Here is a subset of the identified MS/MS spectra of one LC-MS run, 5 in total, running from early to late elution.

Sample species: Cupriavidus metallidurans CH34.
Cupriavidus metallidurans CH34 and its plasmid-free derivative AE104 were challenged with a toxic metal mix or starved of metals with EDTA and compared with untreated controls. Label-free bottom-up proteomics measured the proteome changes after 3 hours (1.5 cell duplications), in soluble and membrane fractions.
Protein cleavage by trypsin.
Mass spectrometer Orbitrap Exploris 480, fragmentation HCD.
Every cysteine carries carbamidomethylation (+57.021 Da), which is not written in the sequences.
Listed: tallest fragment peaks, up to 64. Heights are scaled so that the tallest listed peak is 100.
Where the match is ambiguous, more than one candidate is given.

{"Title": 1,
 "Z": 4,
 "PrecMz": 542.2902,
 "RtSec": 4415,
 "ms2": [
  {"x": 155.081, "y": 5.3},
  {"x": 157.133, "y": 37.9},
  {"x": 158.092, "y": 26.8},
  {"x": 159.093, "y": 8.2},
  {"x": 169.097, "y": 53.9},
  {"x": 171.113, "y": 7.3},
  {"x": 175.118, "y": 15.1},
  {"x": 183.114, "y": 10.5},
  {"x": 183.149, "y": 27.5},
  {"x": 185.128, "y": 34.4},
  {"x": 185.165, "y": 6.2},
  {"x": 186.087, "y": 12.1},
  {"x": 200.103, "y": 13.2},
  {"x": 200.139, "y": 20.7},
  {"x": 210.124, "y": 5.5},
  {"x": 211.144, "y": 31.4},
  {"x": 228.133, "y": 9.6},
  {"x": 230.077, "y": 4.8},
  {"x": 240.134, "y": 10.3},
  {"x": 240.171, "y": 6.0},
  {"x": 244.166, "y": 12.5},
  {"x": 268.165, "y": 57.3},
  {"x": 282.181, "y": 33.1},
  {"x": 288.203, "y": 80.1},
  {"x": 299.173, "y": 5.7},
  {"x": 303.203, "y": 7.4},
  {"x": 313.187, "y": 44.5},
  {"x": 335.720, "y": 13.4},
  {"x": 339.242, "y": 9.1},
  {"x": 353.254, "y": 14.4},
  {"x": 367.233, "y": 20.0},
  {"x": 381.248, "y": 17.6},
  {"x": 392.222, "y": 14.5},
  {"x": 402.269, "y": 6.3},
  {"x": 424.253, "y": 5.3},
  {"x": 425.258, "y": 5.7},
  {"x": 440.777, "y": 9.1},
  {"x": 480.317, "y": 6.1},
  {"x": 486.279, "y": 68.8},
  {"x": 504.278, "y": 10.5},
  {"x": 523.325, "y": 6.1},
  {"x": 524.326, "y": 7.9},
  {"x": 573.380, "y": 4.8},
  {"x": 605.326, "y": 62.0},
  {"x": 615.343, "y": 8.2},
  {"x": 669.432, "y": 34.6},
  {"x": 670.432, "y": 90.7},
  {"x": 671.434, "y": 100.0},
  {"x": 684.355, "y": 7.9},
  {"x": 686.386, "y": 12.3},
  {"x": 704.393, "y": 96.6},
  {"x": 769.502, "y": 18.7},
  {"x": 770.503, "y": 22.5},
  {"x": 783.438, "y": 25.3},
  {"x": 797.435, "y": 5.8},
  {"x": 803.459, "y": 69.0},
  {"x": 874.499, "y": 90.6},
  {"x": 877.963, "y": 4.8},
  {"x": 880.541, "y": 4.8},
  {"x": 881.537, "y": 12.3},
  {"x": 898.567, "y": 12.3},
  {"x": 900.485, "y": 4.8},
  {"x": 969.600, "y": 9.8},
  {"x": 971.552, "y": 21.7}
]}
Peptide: NALNDELEKVEKPAGISNPK
Confidence: 90%
Could also be: none found
Theoretical neutral mass: 2165.1328 Da
Fragment matches: 244.166 -> y(2), 615.343 -> y(6), 686.386 -> y(7), 783.438 -> y(8), 392.222 -> y(8)++, 186.087 -> b(2), 299.173 -> b(3), 158.092 -> a(2)
Another precursor seems to contribute: LPAVVTTDLR [z=2] - 175.118 -> y(1), 211.144 -> b(2), 282.181 -> b(3), 288.203 -> y(2), 381.248 -> b(4), 480.317 -> b(5), 504.278 -> y(4), 605.326 -> y(5), 704.393 -> y(6), 803.459 -> y(7), 874.499 -> y(8), 971.552 -> y(9)

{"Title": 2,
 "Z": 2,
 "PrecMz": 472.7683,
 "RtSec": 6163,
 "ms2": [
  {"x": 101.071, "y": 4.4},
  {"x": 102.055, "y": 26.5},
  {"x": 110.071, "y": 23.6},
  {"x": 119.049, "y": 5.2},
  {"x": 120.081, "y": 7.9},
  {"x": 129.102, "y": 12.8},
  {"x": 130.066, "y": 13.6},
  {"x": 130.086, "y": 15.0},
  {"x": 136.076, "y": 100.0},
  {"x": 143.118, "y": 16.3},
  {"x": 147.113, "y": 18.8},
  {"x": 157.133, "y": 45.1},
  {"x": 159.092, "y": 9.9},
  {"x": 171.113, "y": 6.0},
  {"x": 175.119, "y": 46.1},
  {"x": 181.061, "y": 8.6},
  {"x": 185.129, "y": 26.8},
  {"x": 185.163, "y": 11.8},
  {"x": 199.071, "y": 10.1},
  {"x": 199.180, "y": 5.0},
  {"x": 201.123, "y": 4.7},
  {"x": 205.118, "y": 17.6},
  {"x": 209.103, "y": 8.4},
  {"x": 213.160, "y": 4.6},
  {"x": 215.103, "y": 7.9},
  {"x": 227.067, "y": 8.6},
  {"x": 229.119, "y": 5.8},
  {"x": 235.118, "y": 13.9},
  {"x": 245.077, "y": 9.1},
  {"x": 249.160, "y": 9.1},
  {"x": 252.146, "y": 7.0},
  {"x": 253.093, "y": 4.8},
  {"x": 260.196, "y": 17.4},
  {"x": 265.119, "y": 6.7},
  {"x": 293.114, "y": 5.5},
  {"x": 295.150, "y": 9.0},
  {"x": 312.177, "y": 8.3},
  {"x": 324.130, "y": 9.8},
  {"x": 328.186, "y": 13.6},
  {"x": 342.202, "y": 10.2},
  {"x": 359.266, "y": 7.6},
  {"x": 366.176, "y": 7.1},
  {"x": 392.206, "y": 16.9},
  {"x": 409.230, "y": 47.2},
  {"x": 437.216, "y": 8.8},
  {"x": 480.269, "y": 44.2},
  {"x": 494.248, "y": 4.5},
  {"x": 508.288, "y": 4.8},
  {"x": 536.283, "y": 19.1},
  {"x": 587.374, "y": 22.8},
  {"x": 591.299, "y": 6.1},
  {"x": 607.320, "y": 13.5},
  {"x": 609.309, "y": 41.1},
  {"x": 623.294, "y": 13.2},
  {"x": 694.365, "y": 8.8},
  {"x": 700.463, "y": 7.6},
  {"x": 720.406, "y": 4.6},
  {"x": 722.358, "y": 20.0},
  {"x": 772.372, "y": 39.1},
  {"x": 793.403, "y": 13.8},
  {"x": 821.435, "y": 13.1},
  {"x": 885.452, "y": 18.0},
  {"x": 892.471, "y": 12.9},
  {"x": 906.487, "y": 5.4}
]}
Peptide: EDLLDVLK
Confidence: 90%
Could also be: none found
Theoretical neutral mass: 943.5226 Da
Fragment matches: 147.113 -> y(1), 260.196 -> y(2), 359.266 -> y(3), 587.374 -> y(5), 700.463 -> y(6), 245.077 -> b(2), 129.102 -> y(1)-H2O, 130.086 -> y(1)-NH3, 227.067 -> b(2)-H2O, 102.055 -> a(1)
Another precursor seems to contribute: LAVLDHAWVLYEAPHR [z=4] - 175.119 -> y(1), 185.129 -> b(2), 312.177 -> y(2), 409.230 -> y(3), 480.269 -> y(4), 609.309 -> y(5), 720.406 -> b(7), 772.372 -> y(6), 885.452 -> y(7), 906.487 -> b(8)

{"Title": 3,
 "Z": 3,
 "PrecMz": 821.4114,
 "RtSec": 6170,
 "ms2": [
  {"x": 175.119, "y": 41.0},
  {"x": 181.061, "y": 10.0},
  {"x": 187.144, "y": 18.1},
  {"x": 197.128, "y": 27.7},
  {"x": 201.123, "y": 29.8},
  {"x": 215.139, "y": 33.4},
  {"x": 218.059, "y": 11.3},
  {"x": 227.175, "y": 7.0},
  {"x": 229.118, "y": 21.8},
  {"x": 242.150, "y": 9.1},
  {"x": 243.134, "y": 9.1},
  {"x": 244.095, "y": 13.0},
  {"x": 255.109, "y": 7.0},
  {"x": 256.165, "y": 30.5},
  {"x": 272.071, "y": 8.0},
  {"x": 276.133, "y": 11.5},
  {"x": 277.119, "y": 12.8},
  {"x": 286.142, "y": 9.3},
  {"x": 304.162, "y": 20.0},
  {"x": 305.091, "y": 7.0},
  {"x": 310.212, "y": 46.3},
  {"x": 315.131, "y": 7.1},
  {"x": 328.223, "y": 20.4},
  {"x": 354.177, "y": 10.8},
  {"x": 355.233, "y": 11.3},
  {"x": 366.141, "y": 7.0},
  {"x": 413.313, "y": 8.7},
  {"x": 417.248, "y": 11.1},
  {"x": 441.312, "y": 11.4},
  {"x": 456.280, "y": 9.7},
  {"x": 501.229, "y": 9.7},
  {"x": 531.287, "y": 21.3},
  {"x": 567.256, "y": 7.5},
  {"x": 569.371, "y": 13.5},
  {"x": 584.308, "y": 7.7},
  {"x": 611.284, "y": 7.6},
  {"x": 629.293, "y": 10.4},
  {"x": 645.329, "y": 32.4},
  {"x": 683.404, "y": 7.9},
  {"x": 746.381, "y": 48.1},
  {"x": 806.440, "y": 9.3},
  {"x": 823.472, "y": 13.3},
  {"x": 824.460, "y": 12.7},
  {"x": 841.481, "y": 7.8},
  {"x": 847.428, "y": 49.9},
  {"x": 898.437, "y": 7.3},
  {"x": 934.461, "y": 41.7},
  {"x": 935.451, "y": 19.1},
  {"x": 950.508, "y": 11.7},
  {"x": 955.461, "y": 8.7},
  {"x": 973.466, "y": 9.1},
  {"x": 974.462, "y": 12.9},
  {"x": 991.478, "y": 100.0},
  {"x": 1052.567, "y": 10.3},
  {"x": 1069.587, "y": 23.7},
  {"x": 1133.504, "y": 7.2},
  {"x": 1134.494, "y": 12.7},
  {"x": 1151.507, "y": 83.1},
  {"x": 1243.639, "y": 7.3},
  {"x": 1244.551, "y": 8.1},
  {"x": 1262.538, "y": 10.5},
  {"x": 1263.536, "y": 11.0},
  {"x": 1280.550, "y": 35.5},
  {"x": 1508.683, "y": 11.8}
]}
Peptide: ITLLQNGTIDIECGSTTNNLER
Confidence: 99%
Could also be: none found
Theoretical neutral mass: 2461.2119 Da
Fragment matches: 175.119 -> y(1), 304.162 -> y(2), 417.248 -> y(3), 531.287 -> y(4), 645.329 -> y(5), 746.381 -> y(6), 847.428 -> y(7), 934.461 -> y(8), 991.478 -> y(9), 1151.507 -> y(10), 1280.550 -> y(11), 1508.683 -> y(13), 215.139 -> b(2), 328.223 -> b(3), 441.312 -> b(4), 569.371 -> b(5), 683.404 -> b(6), 841.481 -> b(8), 1069.587 -> b(10), 973.466 -> y(9)-H2O, 974.462 -> y(9)-NH3, 1133.504 -> y(10)-H2O, 1134.494 -> y(10)-NH3, 567.256 -> y(10)-H2O++, 1262.538 -> y(11)-H2O, 1263.536 -> y(11)-NH3, 197.128 -> b(2)-H2O, 310.212 -> b(3)-H2O, 823.472 -> b(8)-H2O, 824.460 -> b(8)-NH3, 1052.567 -> b(10)-NH3, 187.144 -> a(2), 413.313 -> a(4), 201.123 -> ID-CO internal, 218.059 -> CG internal, 227.175 -> LL internal, 229.118 -> ID internal, 242.150 -> LQ internal, 243.134 -> IE internal, 305.091 -> CGS internal, 355.233 -> LLQ internal, 456.280 -> TLLQ internal

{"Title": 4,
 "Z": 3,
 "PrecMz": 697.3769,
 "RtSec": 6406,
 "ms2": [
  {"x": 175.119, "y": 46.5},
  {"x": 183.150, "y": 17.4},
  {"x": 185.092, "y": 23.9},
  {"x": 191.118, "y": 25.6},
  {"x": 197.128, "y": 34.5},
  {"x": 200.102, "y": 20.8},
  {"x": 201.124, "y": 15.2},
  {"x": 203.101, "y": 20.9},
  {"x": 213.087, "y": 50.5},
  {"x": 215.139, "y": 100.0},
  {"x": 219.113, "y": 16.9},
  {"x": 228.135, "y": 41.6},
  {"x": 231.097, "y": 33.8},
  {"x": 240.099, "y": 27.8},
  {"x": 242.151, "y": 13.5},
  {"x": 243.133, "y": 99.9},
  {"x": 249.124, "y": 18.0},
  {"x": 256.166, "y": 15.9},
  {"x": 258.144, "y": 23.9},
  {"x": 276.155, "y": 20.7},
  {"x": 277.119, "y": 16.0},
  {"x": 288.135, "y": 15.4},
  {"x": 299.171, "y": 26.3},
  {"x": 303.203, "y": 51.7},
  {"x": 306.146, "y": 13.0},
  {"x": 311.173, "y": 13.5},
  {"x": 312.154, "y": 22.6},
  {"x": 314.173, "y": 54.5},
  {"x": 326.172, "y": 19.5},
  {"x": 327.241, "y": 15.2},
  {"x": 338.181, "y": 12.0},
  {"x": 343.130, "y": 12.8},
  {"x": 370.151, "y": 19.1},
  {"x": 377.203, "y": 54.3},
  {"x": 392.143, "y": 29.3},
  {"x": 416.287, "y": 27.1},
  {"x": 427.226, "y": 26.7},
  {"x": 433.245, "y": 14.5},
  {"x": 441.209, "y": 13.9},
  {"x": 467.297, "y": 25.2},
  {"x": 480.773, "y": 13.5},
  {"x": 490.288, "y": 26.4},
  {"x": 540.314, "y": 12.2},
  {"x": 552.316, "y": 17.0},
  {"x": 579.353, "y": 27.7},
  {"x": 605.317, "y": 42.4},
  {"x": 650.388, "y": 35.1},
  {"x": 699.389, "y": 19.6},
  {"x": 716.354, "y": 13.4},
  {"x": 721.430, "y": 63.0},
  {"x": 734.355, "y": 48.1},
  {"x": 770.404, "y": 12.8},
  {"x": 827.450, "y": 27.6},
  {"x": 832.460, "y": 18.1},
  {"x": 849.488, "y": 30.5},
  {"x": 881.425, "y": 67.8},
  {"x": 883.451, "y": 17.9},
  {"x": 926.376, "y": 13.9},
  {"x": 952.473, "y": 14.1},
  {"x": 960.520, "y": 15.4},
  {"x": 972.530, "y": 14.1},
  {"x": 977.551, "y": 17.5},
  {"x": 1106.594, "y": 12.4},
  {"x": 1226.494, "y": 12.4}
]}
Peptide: LNAQLTELTEQQAAYIGVK
Confidence: 99%
Could also be: none found
Theoretical neutral mass: 2089.1055 Da
Fragment matches: 303.203 -> y(3), 416.287 -> y(4), 579.353 -> y(5), 650.388 -> y(6), 721.430 -> y(7), 849.488 -> y(8), 977.551 -> y(9), 1106.594 -> y(10), 832.460 -> y(15)++, 228.135 -> b(2), 299.171 -> b(3), 427.226 -> b(4), 540.314 -> b(5), 770.404 -> b(7), 960.520 -> y(9)-NH3, 306.146 -> AAY internal, 433.245 -> YIGV internal

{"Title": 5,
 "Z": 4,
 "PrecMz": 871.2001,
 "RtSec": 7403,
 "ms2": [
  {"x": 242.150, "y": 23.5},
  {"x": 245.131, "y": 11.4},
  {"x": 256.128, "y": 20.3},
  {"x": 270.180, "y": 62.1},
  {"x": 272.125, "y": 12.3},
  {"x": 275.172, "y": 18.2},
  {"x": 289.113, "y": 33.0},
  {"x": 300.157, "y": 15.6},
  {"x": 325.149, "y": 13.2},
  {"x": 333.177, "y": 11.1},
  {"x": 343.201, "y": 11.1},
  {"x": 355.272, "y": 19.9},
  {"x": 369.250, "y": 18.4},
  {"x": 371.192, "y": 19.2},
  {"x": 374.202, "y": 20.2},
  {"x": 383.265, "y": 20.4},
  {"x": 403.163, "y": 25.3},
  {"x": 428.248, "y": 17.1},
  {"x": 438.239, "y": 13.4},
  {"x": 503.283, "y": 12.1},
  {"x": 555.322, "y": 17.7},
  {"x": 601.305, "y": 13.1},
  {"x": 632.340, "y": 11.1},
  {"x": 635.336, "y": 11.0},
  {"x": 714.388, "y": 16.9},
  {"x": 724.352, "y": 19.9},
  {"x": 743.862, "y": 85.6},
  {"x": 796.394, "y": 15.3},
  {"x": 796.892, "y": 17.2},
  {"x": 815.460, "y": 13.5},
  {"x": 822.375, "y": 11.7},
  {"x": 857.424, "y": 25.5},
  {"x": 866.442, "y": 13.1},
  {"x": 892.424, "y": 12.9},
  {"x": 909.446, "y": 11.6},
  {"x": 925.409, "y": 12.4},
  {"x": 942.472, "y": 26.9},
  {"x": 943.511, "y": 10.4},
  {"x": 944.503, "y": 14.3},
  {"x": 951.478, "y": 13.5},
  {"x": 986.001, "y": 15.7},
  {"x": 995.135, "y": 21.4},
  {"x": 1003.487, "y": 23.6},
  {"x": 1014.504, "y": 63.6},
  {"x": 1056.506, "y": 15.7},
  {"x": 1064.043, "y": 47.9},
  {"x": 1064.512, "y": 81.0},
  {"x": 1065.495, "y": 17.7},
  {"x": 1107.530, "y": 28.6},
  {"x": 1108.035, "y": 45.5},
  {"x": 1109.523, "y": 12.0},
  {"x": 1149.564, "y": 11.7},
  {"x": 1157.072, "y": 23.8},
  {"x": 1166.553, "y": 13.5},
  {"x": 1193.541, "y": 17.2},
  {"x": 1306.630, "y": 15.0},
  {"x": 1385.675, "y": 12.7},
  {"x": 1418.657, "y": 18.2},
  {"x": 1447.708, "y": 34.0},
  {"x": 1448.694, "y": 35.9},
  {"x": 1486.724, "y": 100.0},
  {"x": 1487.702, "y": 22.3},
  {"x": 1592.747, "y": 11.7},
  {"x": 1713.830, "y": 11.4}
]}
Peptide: IMEGLAVPASSIVSPQIFGHPGTKPDAYDVEGAK
Confidence: 90%
Could also be: none found
Theoretical neutral mass: 3480.7599 Da
Fragment matches: 275.172 -> y(3), 503.283 -> y(5), 1447.708 -> y(14), 724.352 -> y(14)++, 951.478 -> y(18)++, 1064.043 -> y(20)++, 1107.530 -> y(21)++, 1157.072 -> y(22)++, 245.131 -> b(2), 714.388 -> b(7), 942.472 -> y(18)-H2O++, 1108.035 -> y(21)++ isotope